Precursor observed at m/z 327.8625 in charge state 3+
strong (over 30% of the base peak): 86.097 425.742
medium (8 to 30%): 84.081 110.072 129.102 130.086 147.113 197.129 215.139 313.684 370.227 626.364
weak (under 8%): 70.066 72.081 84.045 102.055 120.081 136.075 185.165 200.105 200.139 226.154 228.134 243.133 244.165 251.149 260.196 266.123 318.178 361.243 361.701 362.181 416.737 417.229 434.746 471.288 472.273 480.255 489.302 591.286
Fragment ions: y1 = 147.11; y2 = 260.20; y3 = 361.24; y4 = 489.30; y5 = 626.36; y5 2+ = 313.68; y6 2+ = 370.23; y7 2+ = 434.75; b2 = 243.13; y1-H2O = 129.10; y1-NH3 = 130.09; y4-H2O = 471.29; y4-NH3 = 472.27; y7-H2O 2+ = 425.74; a2 = 215.14; internal-LH = 251.15; internal-HQ = 266.12; internal-LHQT = 480.26; imm(E-H2O) = 84.05; imm(K-NH3) = 84.08; imm(L/I) = 86.10; imm(E) = 102.06; imm(H) = 110.07
ID: LELHQTIK (near certain, 99%)
Modifications: none; Elemental formula: C44H76N12O13; Mass error: +0.2 ppm; Bonds covered: 7 of 7; Source protein: Phosphoribosylformylglycinamidine synthase (PSYICH_LOCUS4758, A0A9P0CKA6); Taxon: Psylliodes chrysocephalus; Order taken from the database: none

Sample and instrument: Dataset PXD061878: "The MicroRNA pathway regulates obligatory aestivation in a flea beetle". This one is from Psylliodes chrysocephalus. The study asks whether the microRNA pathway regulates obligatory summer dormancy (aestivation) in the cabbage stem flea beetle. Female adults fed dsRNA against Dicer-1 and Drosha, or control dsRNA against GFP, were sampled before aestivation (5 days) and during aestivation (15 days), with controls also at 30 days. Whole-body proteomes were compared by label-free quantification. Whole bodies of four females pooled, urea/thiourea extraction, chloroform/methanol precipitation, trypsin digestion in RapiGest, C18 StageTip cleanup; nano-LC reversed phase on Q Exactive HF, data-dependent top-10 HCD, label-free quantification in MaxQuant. Recorded for this sample: material: whole body, adult females (pool of 4). Enzyme: trypsin. Fragmentation technique: HCD.